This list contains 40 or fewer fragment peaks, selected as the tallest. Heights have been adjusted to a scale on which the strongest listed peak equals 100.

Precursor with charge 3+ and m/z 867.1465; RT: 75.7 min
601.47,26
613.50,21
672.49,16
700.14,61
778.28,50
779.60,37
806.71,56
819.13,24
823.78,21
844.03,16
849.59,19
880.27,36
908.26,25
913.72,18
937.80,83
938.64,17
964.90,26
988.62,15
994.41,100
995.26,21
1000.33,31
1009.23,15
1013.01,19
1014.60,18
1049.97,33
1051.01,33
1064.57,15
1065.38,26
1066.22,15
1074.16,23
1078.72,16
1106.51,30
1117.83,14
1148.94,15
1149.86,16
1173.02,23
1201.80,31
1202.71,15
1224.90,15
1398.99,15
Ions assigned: 994.41 is y17++ | 937.80 is y16++ | 700.14 is y12++ | 806.71 is y14++ | 778.28 is y13++ | 880.27 is y15++ | 1051.01 is y18++ | 1049.97 is b19++ | 1201.80 is b11 | 1000.33 is b18++ | 1106.51 is b20++ or y19-H2O++ | 964.90 is b17++ | 601.47 is y5 or b11++ | 908.26 is b16++ | 1173.02 is y20++ | 613.50 is b6 | 913.72 is y8 | 672.49 is y6 | 1398.99 is y12 | 1202.71 is b11 M+1 | 988.62 is b9
Top candidate: AALDEIIDFGRPQFIQLAVLVDR (very high, 99%)
Error: +0.3 ppm | Explained intensity: 67% | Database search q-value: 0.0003

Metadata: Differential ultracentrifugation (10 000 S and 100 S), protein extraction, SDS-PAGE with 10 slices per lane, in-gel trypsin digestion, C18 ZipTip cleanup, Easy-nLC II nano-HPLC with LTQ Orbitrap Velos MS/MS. Sample conditions: run type: fraction series; organism: Methanosaeta and Candidatus Velamenicoccus archaeovorus (enrichment culture); material: cells; medium: methanogenic medium with limonene as carbon source; extract: 10 000 S pellet (10kS cells); fraction: gel slice 10. Enzymatic digestion was performed using trypsin. Acquisition details: instrument LTQ Orbitrap Velos, fragmentation CID. Low-resolution MS/MS; allow 0.5 m/z on fragment masses.